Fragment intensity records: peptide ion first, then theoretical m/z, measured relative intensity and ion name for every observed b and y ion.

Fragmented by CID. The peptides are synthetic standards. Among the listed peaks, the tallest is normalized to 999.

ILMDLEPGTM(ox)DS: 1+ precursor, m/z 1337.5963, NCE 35
623.234 999 y(6)
715.370 20 b(6)
752.277 50 y(7)
865.361 10 y(8)
970.491 40 b(9)
1111.428 20 y(10)
1117.527 90 b(10)
1232.554 50 b(11)

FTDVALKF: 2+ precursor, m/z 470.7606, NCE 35
166.086 380 y(1)
249.123 380 b(2)
294.181 380 y(2)
346.703 10 y(6) 2+
364.150 140 b(3)
388.221 190 b(7) 2+
397.226 60 y(7) 2+
407.265 180 y(3)
463.219 150 b(4)
478.302 250 y(4)
534.256 140 b(5)
577.371 170 y(5)
647.340 549 b(6)
692.398 999 y(6)
775.435 539 b(7)
793.445 130 y(7)

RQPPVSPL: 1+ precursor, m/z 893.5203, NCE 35
285.167 60 b(2)
316.187 40 y(3)
512.308 60 y(5)
578.341 50 b(5)
609.361 999 y(6)
665.373 140 b(6)
737.419 20 y(7)
762.426 110 b(7)

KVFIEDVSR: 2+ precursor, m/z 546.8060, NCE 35
175.119 20 y(1)
228.171 100 b(2)
262.151 30 y(2)
361.219 320 y(3)
375.239 50 b(3)
476.246 170 y(4)
482.759 10 y(8) 2+
488.323 120 b(4)
605.289 400 y(5)
617.366 50 b(5)
718.373 420 y(6)
732.393 230 b(6)
831.461 20 b(7)
865.441 999 y(7)
918.493 20 b(8)
964.510 669 y(8)

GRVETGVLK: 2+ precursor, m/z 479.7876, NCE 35
147.113 150 y(1)
214.130 30 b(2)
260.197 260 y(2)
350.193 30 b(7) 2+
359.265 20 y(3)
406.735 10 b(8) 2+
416.287 30 y(4)
442.241 210 b(4)
451.277 30 y(8) 2+
517.334 180 y(5)
543.289 20 b(5)
600.310 140 b(6)
646.377 50 y(6)
699.378 999 b(7)
745.445 100 y(7)
812.462 869 b(8)

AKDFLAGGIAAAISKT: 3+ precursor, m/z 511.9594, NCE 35
380.703 20 b(8) 2+
437.245 100 b(9) 2+
444.761 20 y(10) 2+
448.277 20 y(4)
462.235 10 b(4)
472.764 999 b(10) 2+
480.280 20 y(11) 2+
543.801 40 b(12) 2+
575.319 20 b(5)
590.351 10 y(6)
600.343 30 b(13) 2+
643.859 110 b(14) 2+
646.356 30 b(6)
661.388 20 y(7)
703.377 20 b(7)
707.906 689 b(15) 2+
731.917 20 y(15) 2+
760.399 30 b(8)
873.483 40 b(9)
944.520 10 b(10)